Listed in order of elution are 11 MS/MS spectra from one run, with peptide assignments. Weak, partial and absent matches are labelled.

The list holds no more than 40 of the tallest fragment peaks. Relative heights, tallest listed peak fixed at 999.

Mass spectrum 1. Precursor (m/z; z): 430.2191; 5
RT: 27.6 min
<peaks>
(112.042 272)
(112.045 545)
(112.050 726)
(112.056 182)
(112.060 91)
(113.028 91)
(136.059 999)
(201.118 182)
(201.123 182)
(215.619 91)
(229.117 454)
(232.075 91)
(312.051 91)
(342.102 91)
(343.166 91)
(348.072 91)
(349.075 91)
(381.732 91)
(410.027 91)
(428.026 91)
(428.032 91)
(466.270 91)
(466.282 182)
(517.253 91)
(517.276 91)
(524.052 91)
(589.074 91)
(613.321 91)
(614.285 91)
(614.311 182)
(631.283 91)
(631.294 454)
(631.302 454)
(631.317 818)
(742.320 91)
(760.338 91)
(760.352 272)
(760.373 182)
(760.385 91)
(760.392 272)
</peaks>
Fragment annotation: nothing assigned
ID: no peptide assigned

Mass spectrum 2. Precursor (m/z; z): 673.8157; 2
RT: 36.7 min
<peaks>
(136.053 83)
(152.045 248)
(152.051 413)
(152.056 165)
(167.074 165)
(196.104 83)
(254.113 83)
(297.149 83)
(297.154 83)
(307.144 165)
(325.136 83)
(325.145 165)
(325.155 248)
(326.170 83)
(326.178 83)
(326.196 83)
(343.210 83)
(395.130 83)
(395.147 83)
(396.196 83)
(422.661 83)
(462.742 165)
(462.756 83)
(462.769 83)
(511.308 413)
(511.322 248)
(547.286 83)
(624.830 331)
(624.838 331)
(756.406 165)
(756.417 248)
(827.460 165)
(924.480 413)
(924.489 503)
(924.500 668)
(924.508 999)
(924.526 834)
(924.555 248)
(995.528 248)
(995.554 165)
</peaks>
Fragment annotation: nothing assigned
ID: no confident match

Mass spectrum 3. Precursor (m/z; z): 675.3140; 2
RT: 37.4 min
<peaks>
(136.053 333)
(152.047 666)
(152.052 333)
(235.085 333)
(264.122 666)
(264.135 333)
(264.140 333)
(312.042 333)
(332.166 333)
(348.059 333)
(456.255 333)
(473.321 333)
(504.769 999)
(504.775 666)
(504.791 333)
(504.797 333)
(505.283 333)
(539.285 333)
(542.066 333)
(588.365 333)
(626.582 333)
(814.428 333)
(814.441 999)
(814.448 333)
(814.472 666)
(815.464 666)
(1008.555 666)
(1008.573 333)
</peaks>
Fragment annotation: y4 (473.321); y7 (814.441); y8++ (456.255); y9 (1008.555); y9++ (504.775); y10-H3PO4++ (539.285)
ID: SSS[+79.9663]PPPEDAVKR [medium, 70%] / S[+79.9663]SSPPPEDAVKR [very low, 15%]

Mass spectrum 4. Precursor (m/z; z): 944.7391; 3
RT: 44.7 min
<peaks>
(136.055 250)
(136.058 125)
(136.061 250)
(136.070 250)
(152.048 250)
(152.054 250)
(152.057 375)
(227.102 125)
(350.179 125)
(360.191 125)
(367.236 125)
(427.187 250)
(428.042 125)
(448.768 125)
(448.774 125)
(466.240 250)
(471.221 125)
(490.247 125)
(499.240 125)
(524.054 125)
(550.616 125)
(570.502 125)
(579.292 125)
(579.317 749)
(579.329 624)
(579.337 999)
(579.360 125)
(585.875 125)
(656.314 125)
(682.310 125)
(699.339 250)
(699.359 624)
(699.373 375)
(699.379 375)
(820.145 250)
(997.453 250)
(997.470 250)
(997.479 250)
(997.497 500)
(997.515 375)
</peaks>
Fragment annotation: y9 (699.359); y9++ (350.179); y12 (997.479); y12++ (499.240); b5 (579.329); y12-H2O++ (490.247)
ID: IPRPDPPAS[+79.9663]GGGS[+79.9663]AAGGDDPNSPGGGAGGAR [low, 55%]

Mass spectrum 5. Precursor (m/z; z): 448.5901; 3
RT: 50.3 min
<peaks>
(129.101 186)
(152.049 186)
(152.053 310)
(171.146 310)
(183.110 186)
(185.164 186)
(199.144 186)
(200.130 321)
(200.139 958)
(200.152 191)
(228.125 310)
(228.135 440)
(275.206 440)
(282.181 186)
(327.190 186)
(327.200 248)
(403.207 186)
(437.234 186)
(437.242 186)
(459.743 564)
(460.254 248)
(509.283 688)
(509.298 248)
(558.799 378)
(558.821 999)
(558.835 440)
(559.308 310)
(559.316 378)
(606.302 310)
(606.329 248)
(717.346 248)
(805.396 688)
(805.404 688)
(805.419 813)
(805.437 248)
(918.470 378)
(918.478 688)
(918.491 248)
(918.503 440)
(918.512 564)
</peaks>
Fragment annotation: y8 (918.491); y8++ (459.743); y9++ (509.283); y10++ (558.821); b3 (228.135); b4 (327.200); a3 (200.139)
ID: GAVVVRASGESRR [low, 55%]

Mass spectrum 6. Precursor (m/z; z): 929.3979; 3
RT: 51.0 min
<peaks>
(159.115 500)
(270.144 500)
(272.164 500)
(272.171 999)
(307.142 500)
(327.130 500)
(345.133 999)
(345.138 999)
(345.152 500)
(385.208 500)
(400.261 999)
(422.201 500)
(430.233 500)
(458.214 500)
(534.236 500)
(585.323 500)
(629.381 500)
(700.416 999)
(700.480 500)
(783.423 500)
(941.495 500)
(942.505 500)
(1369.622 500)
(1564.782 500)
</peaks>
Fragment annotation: nothing assigned
ID: unassigned

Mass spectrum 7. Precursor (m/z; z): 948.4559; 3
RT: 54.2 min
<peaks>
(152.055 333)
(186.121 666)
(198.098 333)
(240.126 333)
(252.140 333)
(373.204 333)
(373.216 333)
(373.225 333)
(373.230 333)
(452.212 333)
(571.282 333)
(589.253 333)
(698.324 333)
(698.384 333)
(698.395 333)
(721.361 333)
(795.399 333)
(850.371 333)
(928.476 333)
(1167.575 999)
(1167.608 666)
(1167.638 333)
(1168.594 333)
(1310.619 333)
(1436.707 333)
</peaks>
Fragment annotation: y3 (373.204); y11 (1167.575); y14 (1436.707); b2 (186.121)
ID: GKGGAAPAAAGDASGST[+79.9663]PATPAATEPLDPEK [very low, 30%] / GKGGAAPAAAGDAS[+79.9663]GSTPATPAATEPLDPEK [very low, 15%] / GKGGAAPAAAGDASGS[+79.9663]TPATPAATEPLDPEK [very low, 10%]

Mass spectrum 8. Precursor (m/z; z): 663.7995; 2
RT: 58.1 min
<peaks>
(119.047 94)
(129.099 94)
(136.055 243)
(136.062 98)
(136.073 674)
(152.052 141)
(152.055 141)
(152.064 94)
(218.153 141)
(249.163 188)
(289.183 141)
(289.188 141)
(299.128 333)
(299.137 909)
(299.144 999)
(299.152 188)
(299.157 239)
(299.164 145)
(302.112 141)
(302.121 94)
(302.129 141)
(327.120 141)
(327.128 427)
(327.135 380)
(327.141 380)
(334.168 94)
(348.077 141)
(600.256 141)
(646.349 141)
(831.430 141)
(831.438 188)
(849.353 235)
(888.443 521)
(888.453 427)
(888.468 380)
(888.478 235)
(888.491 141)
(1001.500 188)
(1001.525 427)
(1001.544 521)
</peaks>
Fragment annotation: nothing assigned
ID: no peptide assigned

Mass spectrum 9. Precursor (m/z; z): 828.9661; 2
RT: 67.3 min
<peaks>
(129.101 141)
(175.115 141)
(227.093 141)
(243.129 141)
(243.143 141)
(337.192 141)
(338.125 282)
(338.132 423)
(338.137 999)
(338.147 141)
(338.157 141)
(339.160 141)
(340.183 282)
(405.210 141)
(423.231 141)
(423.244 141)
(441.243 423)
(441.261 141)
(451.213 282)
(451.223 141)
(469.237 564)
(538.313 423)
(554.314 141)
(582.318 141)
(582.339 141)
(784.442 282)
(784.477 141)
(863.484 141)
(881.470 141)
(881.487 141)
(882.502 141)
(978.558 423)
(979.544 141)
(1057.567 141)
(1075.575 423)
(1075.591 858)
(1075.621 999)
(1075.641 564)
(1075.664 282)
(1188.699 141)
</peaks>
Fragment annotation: y8 (784.442); y9 (881.487); y9++ (441.243); y10 (978.558); y11 (1075.591); y12 (1188.699); b4 (469.237); b5 (582.318); y9-H2O (863.484); y11-H2O (1057.567); b3-H2O (338.137); b4-H2O (451.223); int. PPAA (337.192)
ID: EPELLPPPPAAPSSVR [fairly high, 85%]

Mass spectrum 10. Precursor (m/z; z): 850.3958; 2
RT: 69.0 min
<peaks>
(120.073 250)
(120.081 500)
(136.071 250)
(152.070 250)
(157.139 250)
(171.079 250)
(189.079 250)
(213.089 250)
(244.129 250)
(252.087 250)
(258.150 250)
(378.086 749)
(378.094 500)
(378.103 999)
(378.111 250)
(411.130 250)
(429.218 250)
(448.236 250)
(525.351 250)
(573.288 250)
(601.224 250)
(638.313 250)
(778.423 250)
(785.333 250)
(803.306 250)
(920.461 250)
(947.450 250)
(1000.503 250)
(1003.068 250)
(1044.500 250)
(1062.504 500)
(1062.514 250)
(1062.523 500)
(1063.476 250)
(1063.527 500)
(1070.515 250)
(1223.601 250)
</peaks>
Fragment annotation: nothing assigned
ID: no peptide assigned

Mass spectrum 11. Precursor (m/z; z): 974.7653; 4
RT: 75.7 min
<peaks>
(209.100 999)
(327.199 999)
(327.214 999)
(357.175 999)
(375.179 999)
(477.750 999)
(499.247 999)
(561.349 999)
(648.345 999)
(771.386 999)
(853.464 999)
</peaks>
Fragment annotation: b4 (357.175); b6 (499.247); b10 (853.464)
ID: AGLDAAAVLAMMM[+15.9949]PLPRWPAPLLGLPQTWHDNNRR [very low, 20%] / AGLDAAAVLAMM[+15.9949]MPLPRWPAPLLGLPQTWHDNNRR [very low, 20%] / AGLDAAAVLAM[+15.9949]MMPLPRWPAPLLGLPQTWHDNNRR [very low, 15%]

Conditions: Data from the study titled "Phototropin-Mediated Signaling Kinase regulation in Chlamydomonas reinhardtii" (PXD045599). The sample is from Chlamydomonas reinhardtii. Phosphoproteomics of Chlamydomonas reinhardtii wild type and phototropin mutant cells to find kinases in the phototropin signaling pathway. Cells were dark acclimated and then exposed to blue light. Cell lysis, methanol-chloroform precipitation, trypsin digestion, C18 cleanup, Fe-IMAC phosphopeptide enrichment, nanoUPLC C18 separation, TripleTOF 5600, label-free. Enzymatic digestion was performed using trypsin. The instrument was TripleTOF 5600.